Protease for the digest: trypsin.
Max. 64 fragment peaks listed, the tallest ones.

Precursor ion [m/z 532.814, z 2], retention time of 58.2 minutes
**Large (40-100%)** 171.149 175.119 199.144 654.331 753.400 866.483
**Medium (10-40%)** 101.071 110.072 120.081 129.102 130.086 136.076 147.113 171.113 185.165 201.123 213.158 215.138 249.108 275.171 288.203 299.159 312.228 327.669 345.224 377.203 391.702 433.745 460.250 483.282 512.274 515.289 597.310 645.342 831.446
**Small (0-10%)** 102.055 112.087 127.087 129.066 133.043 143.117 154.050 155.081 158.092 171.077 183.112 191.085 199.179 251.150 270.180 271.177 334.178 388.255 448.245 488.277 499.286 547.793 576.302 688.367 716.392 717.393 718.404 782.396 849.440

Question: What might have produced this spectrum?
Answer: VVLVGHDAVR
How sure: 0.99

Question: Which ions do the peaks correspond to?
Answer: 175.119 -> y1, 345.224 -> y3, 460.250 -> y4, 597.310 -> y5, 299.159 -> y5^2, 654.331 -> y6, 327.669 -> y6^2, 753.400 -> y7, 377.203 -> y7^2, 866.483 -> y8, 433.745 -> y8^2, 483.282 -> y9^2, 199.144 -> b2, 312.228 -> b3, 158.092 -> y1-NH3, 171.149 -> a2, 143.117 -> AV-CO internal, 171.113 -> AV internal, 185.165 -> VL-CO internal, 213.158 -> VL internal, 270.180 -> LVG internal, 110.072 -> Imm-H, 112.087 -> Imm-R-NH3

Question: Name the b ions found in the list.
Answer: b2 and b3.

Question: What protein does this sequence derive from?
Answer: Cytochrome P450 2S1 (Cyp2s1, Q9DBX6), residues 80 to 89.